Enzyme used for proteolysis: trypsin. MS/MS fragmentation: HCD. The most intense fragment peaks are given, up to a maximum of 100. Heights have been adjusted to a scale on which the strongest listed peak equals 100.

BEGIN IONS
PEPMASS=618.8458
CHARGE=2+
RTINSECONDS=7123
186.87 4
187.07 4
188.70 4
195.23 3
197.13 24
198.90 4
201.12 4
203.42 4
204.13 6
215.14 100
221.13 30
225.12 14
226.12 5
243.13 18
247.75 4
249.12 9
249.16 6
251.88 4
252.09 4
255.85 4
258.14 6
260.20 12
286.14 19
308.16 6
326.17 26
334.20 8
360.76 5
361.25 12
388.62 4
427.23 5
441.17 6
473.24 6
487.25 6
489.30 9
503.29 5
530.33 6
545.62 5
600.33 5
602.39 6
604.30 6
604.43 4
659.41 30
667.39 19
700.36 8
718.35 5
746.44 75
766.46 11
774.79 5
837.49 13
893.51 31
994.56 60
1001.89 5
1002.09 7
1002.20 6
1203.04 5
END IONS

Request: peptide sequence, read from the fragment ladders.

Neutral mass 1235.677 Da (precursor m/z 618.8458, 2+).

The y series is read from the C-terminus and starts from water plus a proton (19.018):
y2 260.20: +241.18 = maybe K + L/I; order not shown
y3 361.25: +101.05 = T
y4 489.30: +128.05 = Q
y5 602.39: +113.09 = L/I
y6 659.41: +57.02 = G
y7 746.44: +87.03 = S
y8 893.51: +147.07 = F
y9 994.56: +101.05 = T
Spacing between the final y ion and MH+: 242.12 = maybe E + L/I, or K + N; order not shown

That gives (242.12 Da)TFSGLQT(241.18 Da); these steps do not settle the rest. Mass does not tell L from I, so L stands for either.

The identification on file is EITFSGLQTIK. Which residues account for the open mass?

242.12 Da is EI, whose residues add up to 242.127.
241.18 Da is IK, whose residues add up to 241.179.
Peptide mass: 1235.676 Da (calculated).

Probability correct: 99%
Peak assignments: a2 = 215.14, int. TF-CO = 221.13, b2-H2O = 225.12, b2 = 243.13, int. TF = 249.12, int. SGL = 258.14, y2 = 260.20, b3-H2O = 326.17, y3 = 361.25, b4-H2O = 473.24, y4 = 489.30, y5 = 602.39, y6 = 659.41, y7 = 746.44, y8 = 893.51, y9 = 994.56